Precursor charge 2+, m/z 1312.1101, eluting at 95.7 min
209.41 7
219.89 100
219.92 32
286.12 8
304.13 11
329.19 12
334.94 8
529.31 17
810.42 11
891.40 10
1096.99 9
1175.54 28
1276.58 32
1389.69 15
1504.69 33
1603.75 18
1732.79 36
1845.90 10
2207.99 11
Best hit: MTAINSC[Carbamidomethyl]IEVDLTGQVC[Carbamidomethyl]SDSIGPR
P(correct): 90%
Could also be: none
Precursor mass error: -1.2 ppm
Intensity explained: 57%
Bonds covered: 10 of 23
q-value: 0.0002
Protein match: GM14349p (anon-WO0153538.36, Q9VAC1)
Precursor neutral mass: 2622.206 Da
Assigned peaks:
- 286.12: b3-H2O
- 304.13: b3
- 329.19: y3
- 529.31: y5
- 891.40: b8
- 1175.54: y11
- 1276.58: y12
- 1389.69: y13
- 1504.69: y14
- 1603.75: y15
- 1732.79: y16
- 1845.90: y17

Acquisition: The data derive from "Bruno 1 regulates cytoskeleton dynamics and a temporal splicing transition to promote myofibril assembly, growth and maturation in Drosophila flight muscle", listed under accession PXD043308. The sample derives from Drosophila melanogaster. Sample details: material: flight muscle. Proteins were cut into peptides with trypsin. For these measurements the instrument was Q Exactive HF and fragmentation was done by HCD.